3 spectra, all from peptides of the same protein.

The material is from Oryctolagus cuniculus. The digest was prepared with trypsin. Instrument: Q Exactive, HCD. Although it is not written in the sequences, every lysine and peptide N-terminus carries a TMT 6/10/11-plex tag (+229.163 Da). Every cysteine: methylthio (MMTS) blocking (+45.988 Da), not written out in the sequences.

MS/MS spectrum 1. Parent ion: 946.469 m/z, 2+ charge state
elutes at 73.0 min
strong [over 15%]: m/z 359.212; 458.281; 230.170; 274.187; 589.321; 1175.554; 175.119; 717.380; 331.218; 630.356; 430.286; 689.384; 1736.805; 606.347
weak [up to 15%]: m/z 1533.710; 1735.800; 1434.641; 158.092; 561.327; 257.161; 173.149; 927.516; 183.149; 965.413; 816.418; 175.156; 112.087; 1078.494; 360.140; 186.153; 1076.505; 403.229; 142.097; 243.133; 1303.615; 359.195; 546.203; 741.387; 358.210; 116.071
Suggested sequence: EVMQPLCGEGGLEVR (very strong, 99%)
Annotation: y1 = 175.119, y2 = 274.187, y3 = 403.229, y6 = 630.356, y8 = 816.418, y9 = 965.413, y10 = 1078.494, y11 = 1175.554, y12 = 1303.615, y13 = 1434.641, y14 = 1533.710, b1 = 359.212, b2 = 458.281, b3 = 589.321, b4 = 717.380, b6 = 927.516, b7 = 1076.505, y1-17 = 158.092, y2-17 = 257.161, y7-18 = 741.387, a1 = 331.218, a2 = 430.286, a3 = 561.327, a4 = 689.384, internal LE = 243.133, internal PLC = 360.140, internal PLCGE = 546.203, immonium R-17 = 112.087, intact tag = 230.170

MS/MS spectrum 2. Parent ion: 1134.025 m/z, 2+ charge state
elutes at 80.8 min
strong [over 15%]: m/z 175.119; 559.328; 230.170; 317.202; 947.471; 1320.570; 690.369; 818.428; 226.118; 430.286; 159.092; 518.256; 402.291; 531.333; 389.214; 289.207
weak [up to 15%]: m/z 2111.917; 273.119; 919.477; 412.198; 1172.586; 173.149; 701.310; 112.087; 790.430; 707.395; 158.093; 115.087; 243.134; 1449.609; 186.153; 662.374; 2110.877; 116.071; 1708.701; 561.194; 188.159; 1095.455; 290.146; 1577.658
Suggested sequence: SLEMQEPQWCLEEVDR (very strong, 99%)
Annotation: y1 = 175.119, y2 = 290.146, y3 = 389.214, y4 = 518.256, y8 = 1095.455, y10 = 1320.570, y11 = 1449.609, y12 = 1577.658, y13 = 1708.701, b1 = 317.202, b2 = 430.286, b3 = 559.328, b4 = 690.369, b5 = 818.428, b6 = 947.471, b8 = 1172.586, y1-17 = 158.093, y2-17 = 273.119, a1 = 289.207, a2 = 402.291, a3 = 531.333, a4 = 662.374, a5 = 790.430, a6 = 919.477, internal PQ = 226.118, internal LE = 243.134, internal PQW = 412.198, internal PQWC = 561.194, immonium R-17 = 112.087, immonium W = 159.092, intact tag = 230.170

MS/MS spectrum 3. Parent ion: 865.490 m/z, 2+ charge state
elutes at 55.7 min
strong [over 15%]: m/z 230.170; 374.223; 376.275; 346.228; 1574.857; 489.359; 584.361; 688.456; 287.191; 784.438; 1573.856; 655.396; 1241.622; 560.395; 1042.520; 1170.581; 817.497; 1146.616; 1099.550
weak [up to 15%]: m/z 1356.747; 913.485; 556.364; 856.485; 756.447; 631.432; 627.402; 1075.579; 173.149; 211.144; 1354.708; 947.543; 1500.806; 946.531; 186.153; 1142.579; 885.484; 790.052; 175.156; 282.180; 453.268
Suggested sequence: GSPLAEEEGAALK (very strong, 99%)
Annotation: y1 = 376.275, y2 = 489.359, y3 = 560.395, y4 = 631.432, y5 = 688.456, y6 = 817.497, y7 = 946.531, y8 = 1075.579, y9 = 1146.616, y11 = 1356.747, b1 = 287.191, b2 = 374.223, b4 = 584.361, b5 = 655.396, b6 = 784.438, b7 = 913.485, b8 = 1042.520, b9 = 1099.550, b10 = 1170.581, b11 = 1241.622, b12 = 1354.708, b3-18 = 453.268, a2 = 346.228, a4 = 556.364, a5 = 627.402, a6 = 756.447, a7 = 885.484, a10 = 1142.579, precursor-18(2+) = 856.485, internal PL = 211.144, internal PLA = 282.180, intact tag = 230.170

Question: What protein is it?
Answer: Nestin (NES, G1SFG7).

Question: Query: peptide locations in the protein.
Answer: SLEMQEPQWCLEEVDR (793-808), EVMQPLCGEGGLEVR (996-1010), GSPLAEEEGAALK (1445-1457).

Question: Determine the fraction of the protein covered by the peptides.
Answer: Of the 1490 residues in the protein, the peptides cover 44, or 3%.